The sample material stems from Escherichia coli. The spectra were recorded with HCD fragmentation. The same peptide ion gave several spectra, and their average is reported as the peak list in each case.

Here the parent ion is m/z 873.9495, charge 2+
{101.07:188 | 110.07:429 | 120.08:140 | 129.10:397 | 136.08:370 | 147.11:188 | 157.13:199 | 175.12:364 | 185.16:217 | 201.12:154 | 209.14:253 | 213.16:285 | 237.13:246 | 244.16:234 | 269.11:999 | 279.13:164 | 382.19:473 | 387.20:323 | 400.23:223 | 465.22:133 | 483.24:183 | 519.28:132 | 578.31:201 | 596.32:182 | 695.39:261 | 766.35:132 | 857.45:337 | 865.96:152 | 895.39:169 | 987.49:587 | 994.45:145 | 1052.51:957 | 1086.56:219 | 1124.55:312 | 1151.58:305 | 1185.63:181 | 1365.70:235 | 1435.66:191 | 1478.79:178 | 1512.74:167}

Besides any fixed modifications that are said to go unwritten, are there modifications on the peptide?
None.

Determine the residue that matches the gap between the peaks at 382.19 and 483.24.
The spacing comes out at 101.05. That corresponds to threonine (T), residue mass 101.05.

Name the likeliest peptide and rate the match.
MHLTLVPYMAASGEVK
ID confidence: firm

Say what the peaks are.
* 269.11 = b2
* 1052.51 = y10
* 382.19 = b3
* 110.07 = immonium H
* 129.10 = y1-H2O
* 136.08 = immonium Y
* 1151.58 = y11
* 213.16 = int LV
* 695.39 = b6
* 1365.70 = y13
* 185.16 = int LV-CO
* 578.31 = b5-H2O
* 147.11 = y1
* 483.24 = b4
* 596.32 = b5
* 1478.79 = y14
* 465.22 = b4-H2O
* 519.28 = y5

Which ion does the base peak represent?
m/z: 269.11 | Ion: b2 | Description: the first 2 residues (MH), charge 1+

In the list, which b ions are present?
b2, b3, b4, b5 and b6.